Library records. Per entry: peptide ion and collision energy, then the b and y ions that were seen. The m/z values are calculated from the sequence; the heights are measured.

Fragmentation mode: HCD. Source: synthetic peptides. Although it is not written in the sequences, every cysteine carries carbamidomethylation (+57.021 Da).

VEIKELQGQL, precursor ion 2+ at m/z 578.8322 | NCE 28
132.10: 14 [y1]
229.12: 100 [b2]
260.16: 9 [y2]
317.18: 13 [y3]
342.20: 11 [b3]
356.72: 1 [b6++]
408.23: 1 [y7++]
420.74: 13 [b7++]
445.24: 10 [y4]
449.26: 12 [b8++]
464.78: 1 [y8++]
470.30: 4 [b4]
513.28: 8 [b9++]
529.30: 1 [y9++]
558.32: 3 [y5]
599.34: 13 [b5]
712.42: 23 [b6]
815.46: 26 [y7]
840.48: 36 [b7]
897.50: 18 [b8]
928.55: 43 [y8]
1025.56: 11 [b9]
1057.59: 9 [y9]

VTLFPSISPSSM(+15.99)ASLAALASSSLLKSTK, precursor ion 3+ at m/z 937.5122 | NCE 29
147.11: 5 [y1]
201.12: 13 [b2]
314.21: 17 [b3]
335.19: 6 [y3]
461.28: 11 [b4]
463.29: 4 [y4]
776.49: 4 [y7]
845.48: 6 [b8]
935.00: 5 [y19++]
950.55: 14 [y9]
983.53: 36 [y20++]
1021.59: 12 [y10]
1027.05: 35 [y21++]
1083.59: 6 [y22++]
1127.10: 8 [y23++]
1134.67: 6 [y11]
1175.63: 100 [y24++]
1205.71: 7 [y12]
1276.75: 5 [y13]

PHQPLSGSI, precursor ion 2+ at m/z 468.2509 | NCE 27
132.10: 100 [y1]
219.13: 80 [y2]
230.62: 5 [b4++]
235.12: 95 [b2]
276.16: 12 [y3]
287.16: 5 [b5++]
330.68: 11 [b6++]
359.19: 11 [b7++]
363.18: 96 [b3]
402.70: 20 [b8++]
460.23: 6 [b4]
476.27: 8 [y5]
573.31: 93 [b5]
573.32: 93 [y6]
660.35: 31 [b6]
701.38: 6 [y7]
717.37: 65 [b7]
804.40: 83 [b8]

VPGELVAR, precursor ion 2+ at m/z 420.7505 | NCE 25
175.12: 1 [y1]
197.13: 3 [b2]
246.16: 1 [y2]
254.15: 1 [b3]
322.69: 1 [y6++]
345.22: 2 [y3]
371.22: 100 [y7++]
383.19: 1 [b4]
458.31: 4 [y4]
496.28: 1 [b5]
587.35: 3 [y5]
595.34: 1 [b6]
644.37: 20 [y6]
666.38: 1 [b7]
741.43: 12 [y7]